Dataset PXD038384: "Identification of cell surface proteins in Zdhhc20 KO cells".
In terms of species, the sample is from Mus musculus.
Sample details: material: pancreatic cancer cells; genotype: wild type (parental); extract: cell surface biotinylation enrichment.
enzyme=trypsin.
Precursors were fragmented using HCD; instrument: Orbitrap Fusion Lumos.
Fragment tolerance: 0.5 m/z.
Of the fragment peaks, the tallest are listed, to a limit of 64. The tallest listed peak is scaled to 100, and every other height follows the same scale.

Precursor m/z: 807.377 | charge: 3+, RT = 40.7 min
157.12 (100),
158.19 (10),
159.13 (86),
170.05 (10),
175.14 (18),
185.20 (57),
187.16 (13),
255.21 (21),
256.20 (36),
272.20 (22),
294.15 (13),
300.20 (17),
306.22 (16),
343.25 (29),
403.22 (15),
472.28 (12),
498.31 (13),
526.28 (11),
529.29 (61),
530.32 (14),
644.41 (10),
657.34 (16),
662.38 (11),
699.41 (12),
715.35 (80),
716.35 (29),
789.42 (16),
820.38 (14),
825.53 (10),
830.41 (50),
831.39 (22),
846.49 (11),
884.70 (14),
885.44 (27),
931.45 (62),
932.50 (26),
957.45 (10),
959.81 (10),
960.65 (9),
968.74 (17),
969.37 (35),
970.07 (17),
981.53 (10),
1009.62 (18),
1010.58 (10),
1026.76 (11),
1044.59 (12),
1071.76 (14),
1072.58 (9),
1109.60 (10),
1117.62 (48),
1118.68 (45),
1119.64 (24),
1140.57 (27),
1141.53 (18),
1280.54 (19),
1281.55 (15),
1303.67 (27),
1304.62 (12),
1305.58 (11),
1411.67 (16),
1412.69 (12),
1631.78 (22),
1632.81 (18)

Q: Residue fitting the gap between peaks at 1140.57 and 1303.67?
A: The peaks are 163.10 apart, matching tyrosine (Y) with residue mass 163.06.

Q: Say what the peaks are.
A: 175.14 (y1 +R), 272.20 (y2 +P), 343.25 (y3 +A), 472.28 (y4 +E), 529.29 (y5 +G), 715.35 (y6 +W), 830.41 (y7 +D), 931.45 (y8 +T), 1117.62 (y9 +W), 1280.54 (y10 +Y), 1411.67 (y11 +M), 1631.78 (y13 +GY), 969.37 (y16^2 +PAH), 1026.76 (y17^2 +D), 185.20 (b2 +AI), 256.20 (b3 +A), 789.42 (b8), 846.49 (b9 +G), 1009.62 (b10 +Y), 1140.57 (b11 +M), 1303.67 (b12 +Y), 255.21 (y2-NH3), 1109.60 (y19-H2O^2), 157.12 (a2 or y1-H2O), 159.13 (imm W), 530.32 (y5 isotope), 716.35 (y6 isotope), 831.39 (y7 isotope), 932.50 (y8 isotope), 1010.58 (b10 isotope), 1141.53 (b11 isotope), 1281.55 (y10 isotope), 1304.62 (b12 isotope), 1412.69 (y11 isotope), 1632.81 (y13 isotope)

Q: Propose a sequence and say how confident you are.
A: AIALDPAHGYMYWTDWGEAPR, probability 0.99

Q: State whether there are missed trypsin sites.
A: Zero.

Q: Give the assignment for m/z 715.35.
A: The signal at m/z 715.35 is annotated y6: the last 6 residues (WGEAPR), charge 1+.

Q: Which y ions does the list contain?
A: y1, y2, y3, y4, y5, y6, y7, y8, y9, y10, y11, y13, y16 and y17.

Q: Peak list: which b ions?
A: b2, b3, b8, b9, b10, b11 and b12.